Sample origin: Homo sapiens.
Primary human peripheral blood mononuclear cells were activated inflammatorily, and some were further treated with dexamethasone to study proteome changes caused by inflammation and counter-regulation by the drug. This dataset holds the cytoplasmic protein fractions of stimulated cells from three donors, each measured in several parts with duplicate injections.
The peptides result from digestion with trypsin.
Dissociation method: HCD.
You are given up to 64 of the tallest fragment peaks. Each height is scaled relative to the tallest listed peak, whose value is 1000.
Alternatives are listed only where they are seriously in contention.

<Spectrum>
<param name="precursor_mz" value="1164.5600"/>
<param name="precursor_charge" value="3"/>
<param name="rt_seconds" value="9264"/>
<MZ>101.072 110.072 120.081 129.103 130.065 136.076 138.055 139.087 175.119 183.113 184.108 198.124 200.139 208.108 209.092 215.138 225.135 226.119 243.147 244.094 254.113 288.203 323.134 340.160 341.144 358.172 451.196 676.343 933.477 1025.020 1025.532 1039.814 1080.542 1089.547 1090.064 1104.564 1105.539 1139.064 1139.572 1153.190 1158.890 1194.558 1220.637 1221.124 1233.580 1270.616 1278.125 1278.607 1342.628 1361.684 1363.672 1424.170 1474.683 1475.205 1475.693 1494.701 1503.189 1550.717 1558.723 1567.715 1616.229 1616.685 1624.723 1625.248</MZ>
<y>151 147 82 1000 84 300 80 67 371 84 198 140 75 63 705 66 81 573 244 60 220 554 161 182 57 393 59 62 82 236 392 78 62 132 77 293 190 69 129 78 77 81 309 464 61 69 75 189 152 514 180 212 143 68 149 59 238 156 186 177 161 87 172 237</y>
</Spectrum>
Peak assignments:
y1: 175.12
y2: 288.20
y6: 676.34
y9: 933.48
y11: 1104.56
y12: 1233.58
y13: 1361.68
y19^2: 1025.02
y20^2: 1089.55
y21^2: 1139.06
y22^2: 1220.64
y23^2: 1278.13
y24^2: 1342.63
y25^2: 1424.17
y26^2: 1474.68
y27^2: 1503.19
y29^2: 1624.72
b2: 243.15
b3: 358.17
y20-18^2: 1080.54
y27-17^2: 1494.70
y28-17^2: 1558.72
y29-17^2: 1616.23
b2-18: 225.14
b2-17: 226.12
b3-18: 340.16
b3-17: 341.14
int(DQ): 244.09
Imm-Q: 101.07
Imm-F: 120.08
Imm-Y: 136.08
y21^2+i: 1139.57
Ranking:
* NKDQGTYEDYVEGLRVFDKEGNGTVMGAEIR isolated at M+1 (more likely than not, 70%)
* NKDQ[Deamidated]GTYEDYVEGLRVFDKEGNGTVMGAEIR (less likely, 15%)
Source protein: Myosin light polypeptide 6 (MYL6, P60660)
Location: 80-110
Organism: Homo sapiens
Neutral mass: 3490.658 Da (M+1 peak)